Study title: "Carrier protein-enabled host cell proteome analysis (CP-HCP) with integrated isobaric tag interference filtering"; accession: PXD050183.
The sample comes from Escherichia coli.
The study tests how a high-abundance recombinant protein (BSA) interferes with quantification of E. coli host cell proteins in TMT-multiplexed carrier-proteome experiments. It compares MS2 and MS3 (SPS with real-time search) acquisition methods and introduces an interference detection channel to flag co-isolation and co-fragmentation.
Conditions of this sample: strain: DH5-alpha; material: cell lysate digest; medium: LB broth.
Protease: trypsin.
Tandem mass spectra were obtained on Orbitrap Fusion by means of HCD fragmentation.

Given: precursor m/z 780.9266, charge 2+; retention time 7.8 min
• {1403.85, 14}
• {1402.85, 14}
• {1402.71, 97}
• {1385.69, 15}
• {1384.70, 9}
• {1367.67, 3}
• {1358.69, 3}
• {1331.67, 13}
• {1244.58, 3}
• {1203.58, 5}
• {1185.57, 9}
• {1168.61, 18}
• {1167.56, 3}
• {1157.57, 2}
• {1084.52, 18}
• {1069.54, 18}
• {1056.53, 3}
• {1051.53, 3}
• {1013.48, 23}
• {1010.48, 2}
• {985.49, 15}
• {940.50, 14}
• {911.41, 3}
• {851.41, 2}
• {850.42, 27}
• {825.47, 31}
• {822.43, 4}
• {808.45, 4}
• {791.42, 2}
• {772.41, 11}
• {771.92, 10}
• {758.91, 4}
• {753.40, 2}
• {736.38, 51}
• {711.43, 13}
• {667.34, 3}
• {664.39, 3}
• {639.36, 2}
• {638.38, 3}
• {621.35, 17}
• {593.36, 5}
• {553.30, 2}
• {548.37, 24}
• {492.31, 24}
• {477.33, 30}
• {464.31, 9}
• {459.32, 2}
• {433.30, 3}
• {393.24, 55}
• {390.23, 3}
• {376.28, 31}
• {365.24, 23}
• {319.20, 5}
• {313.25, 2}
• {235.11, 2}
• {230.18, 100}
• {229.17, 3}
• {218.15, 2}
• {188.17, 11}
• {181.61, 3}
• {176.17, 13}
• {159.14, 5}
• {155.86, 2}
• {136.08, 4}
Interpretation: [TMT6plex]-YVEDNYATK[TMT6plex]
Confidence: firm
Not ruled out: -
Mods: a TMT 6/10/11-plex tag on the N-terminus and a TMT 6/10/11-plex tag on K9
Error: +9.6 ppm
From protein: Acetate kinase (ackA, P0A6A5)
Residues: 288-296
Stretches of unproven order: none
Peak annotations: imm(Y) 136.08, int YA 235.11, a1 365.24, y1 376.28, b1 393.24, y2-H2O 459.32, a2 464.31, y2 477.33, b2 492.31, y3 548.37, a3 593.36, b3 621.35, y4 711.43, b4 736.38, p-H2O(2+) 771.92, p-NH3(2+) 772.41, y5-NH3 808.45, a5 822.43, y5 825.47, b5 850.42, y6 940.50, a6 985.49, b6 1013.48, y7-H2O 1051.53, a7 1056.53, y7 1069.54, b7 1084.52, a8 1157.57, b8-H2O 1167.56, y8 1168.61, b8 1185.57